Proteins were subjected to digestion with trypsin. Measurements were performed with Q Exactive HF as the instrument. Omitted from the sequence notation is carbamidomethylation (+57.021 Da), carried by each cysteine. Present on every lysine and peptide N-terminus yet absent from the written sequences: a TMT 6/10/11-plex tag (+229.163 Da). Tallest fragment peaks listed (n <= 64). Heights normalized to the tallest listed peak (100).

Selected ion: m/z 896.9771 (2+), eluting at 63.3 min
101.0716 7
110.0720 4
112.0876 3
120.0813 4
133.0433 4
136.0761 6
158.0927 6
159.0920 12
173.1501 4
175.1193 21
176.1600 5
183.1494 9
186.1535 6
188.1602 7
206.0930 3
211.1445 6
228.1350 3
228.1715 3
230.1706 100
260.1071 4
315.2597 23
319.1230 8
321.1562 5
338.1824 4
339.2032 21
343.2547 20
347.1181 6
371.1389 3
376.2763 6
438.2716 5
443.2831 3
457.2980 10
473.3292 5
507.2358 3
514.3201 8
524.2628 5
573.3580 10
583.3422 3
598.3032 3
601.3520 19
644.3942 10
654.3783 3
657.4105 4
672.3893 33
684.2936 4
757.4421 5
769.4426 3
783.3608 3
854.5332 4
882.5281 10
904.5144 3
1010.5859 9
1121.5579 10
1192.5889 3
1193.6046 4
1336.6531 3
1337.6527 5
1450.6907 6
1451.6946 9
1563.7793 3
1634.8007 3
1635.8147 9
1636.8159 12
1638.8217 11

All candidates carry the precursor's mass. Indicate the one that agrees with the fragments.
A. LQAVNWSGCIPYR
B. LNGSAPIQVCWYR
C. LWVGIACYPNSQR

B

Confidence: 0.99
Labelled peaks:
230.1706: cleaved tag
672.3893: b5
315.2597: a1
175.1193: y1
339.2032: internal PIQ
343.2547: b1
601.3520: b4
159.0920: imm. W
882.5281: b7
457.2980: b2
573.3580: a4
1121.5579: y8
644.3942: a5
1451.6946: y12 M+1
183.1494: internal PI-28
1010.5859: b8
514.3201: b3
319.1230: internal CW-28
101.0716: imm. Q
136.0761: imm. Y
347.1181: internal CW
1450.6907: y12
211.1445: internal PI
158.0927: y1-17
321.1562: y2-17
438.2716: internal PIQV
1337.6527: y11 M+1
524.2628: y3
854.5332: a7
133.0433: imm. C(cam)
260.1071: internal VC
684.2936: y4
338.1824: y2
1336.6531: y11
783.3608: y5
654.3783: b5-18
228.1350: internal QV
112.0876: imm. R-17
583.3422: b4-18
1192.5889: y9
507.2358: y3-17
598.3032: internal PIQVC
769.4426: b6